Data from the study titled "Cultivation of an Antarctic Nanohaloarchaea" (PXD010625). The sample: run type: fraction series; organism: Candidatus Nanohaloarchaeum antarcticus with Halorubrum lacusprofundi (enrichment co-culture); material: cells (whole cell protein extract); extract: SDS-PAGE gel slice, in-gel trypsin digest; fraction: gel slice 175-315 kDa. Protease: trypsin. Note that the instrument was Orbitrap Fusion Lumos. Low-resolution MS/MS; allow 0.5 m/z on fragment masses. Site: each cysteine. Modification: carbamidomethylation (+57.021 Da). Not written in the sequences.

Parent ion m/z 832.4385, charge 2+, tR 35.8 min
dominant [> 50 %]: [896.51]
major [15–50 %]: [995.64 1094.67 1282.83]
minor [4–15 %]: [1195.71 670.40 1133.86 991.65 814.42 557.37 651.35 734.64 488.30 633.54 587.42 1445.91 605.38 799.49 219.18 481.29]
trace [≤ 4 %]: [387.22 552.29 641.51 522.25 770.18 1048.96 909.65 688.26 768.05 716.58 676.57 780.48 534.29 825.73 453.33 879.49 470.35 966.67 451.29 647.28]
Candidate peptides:
* FAYSTVVPELPEGVR (confidence 99%)
Molecular formula: C77H118N18O23; Calculated monoisotopic mass: 1662.8617 Da; Error: +0.4 ppm; Bonds covered: 9 of 14; Residues the ladder does not order: F1-A2, P11-R15
Peak labels:
y8: 896.51
y9: 995.64
y10: 1094.67
y12: 1282.83
y11: 1195.71
y6: 670.40
y5: 557.37
b6-H2O: 651.35
y13: 1445.91
y7: 799.49
b2: 219.18
b5-H2O: 552.29
a6: 641.51
y8-NH3: 879.49
b4-H2O: 451.29